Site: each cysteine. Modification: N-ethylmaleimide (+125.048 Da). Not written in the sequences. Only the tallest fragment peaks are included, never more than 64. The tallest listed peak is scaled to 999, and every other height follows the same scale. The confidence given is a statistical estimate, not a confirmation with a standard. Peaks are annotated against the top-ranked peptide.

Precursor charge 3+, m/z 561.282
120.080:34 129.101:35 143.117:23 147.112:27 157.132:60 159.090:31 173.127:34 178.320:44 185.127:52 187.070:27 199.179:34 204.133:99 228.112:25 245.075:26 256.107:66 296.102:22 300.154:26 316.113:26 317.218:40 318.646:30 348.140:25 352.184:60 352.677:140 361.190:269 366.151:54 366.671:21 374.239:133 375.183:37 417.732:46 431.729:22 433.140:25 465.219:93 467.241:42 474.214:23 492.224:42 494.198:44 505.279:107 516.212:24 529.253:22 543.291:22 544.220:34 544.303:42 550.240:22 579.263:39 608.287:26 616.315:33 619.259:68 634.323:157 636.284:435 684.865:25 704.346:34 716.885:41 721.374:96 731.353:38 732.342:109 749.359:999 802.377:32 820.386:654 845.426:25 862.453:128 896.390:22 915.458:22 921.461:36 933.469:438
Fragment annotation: y8 (820.39), y9 (933.47), b6 (636.28), y6 (634.32), y4 (374.24), b8 (862.45), b7-NH3 (732.34), y5 (505.28), y2 (204.13), b4 (465.22), b6-NH3 (619.26), LA-CO internal (157.13), b3 (366.15), LA internal (185.13), y3 (317.22), b5 (579.26), b7-H2O (731.35), b7 2+ (375.18), y1-H2O (129.10), y6-H2O (616.32), y8-H2O (802.38), b6 2+ (318.65), AD internal (187.07), y1 (147.11), DE internal (245.08), LAD internal (300.15), ADE internal (316.11), a6 (608.29), b8-NH3 (845.43), b3-H2O (348.14), DEMG internal (433.14), b8 2+ (431.73), y11-H2O 2+ (543.29), y9-H2O (915.46), b7-NH3 2+ (366.67)
Rank 1: NNHVNGILADEMGLGK
Match confidence: almost certain, 99%
Molecular formula: C70H116N22O24S | Share of listed intensity explained: 57% | Cleavages seen: 12 of 15 | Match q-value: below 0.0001

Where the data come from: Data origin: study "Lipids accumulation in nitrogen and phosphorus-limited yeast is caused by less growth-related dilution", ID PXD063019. Organisms in this study: Yarrowia lipolytica and Rhodotorula toruloides. Sample details: strain: IFO0880; material: cells; method: label-free data-dependent acquisition, Orbitrap Fusion Lumos. Enzyme used for proteolysis: trypsin. Fragmentation by HCD.